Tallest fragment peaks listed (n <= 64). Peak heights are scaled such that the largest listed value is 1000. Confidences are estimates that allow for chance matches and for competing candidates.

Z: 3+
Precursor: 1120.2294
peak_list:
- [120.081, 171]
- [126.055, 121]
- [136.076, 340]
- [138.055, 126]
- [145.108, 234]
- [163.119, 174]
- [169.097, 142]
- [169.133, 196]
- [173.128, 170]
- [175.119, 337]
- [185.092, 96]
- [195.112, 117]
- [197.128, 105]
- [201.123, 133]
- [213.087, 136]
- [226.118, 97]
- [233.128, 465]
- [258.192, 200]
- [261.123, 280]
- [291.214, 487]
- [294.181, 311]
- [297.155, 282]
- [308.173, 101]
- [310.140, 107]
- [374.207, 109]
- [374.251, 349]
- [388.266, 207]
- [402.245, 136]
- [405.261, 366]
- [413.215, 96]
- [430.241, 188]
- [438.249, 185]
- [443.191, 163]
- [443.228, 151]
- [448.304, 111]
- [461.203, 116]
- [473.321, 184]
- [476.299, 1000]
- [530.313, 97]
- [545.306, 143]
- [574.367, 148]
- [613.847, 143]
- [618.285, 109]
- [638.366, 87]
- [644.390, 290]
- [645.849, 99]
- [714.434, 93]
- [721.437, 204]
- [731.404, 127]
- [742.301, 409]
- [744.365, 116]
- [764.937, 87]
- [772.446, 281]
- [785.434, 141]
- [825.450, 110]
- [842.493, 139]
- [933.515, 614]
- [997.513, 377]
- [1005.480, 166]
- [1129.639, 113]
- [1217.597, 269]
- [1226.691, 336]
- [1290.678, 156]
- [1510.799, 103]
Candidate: [+144.1021]-LFAPAQSQDDPYLSIYDPPVPDFTVM[+15.9949]K[+144.1021]
Certainty: high, 90%
Alternatives: none
Mods: an iTRAQ 4-plex tag on the N-terminus, oxidation on M26 and an iTRAQ 4-plex tag on K27
Calculated monoisotopic mass: 3357.6723 Da
Mass error: -1.8 ppm
Intensity explained: 59%
Bond coverage: 12 of 26
Protein match: Mannose-6-phosphate isomerase (Mpi, Q924M7)
Organism: Mus musculus
Neutral mass: 3357.666 Da
Stretches of unproven order: P4-A5, S7-D10, P11-D17, P18-V20, P21-D22, T24-V25
Ion assignments:
m/z 120.081: imm(F)
m/z 136.076: imm(Y)
m/z 145.108: whole tag
m/z 258.192: b(1)+
m/z 291.214: y(1)+
m/z 294.181: internal PPV
m/z 297.155: internal PAQ
m/z 310.140: internal DPP
m/z 374.207: internal PYL
m/z 374.251: y(2)-CH4SO+
m/z 405.261: b(2)+
m/z 438.249: y(2)+
m/z 448.304: a(3)+
m/z 461.203: internal PDFT
m/z 473.321: y(3)-CH4SO+
m/z 476.299: b(3)+
m/z 574.367: y(4)-CH4SO+
m/z 613.847: y(10)-CH4SO++
m/z 638.366: y(4)+
m/z 644.390: b(5)+
m/z 645.849: y(10)++
m/z 721.437: y(5)-CH4SO+
m/z 772.446: b(6)+
m/z 785.434: y(5)+
m/z 933.515: y(7)-CH4SO+
m/z 997.513: y(7)+
m/z 1129.639: y(9)-CH4SO+
m/z 1217.597: b(10)+
m/z 1226.691: y(10)-CH4SO+
m/z 1290.678: y(10)+

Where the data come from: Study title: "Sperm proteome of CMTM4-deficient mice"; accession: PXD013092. Sampled organism(s): Mus musculus. Recorded for this sample: material: sperm; itraq mix: Cmtm4 knockout and wild type. Digestion protease: trypsin. The measurements were made on Q Exactive.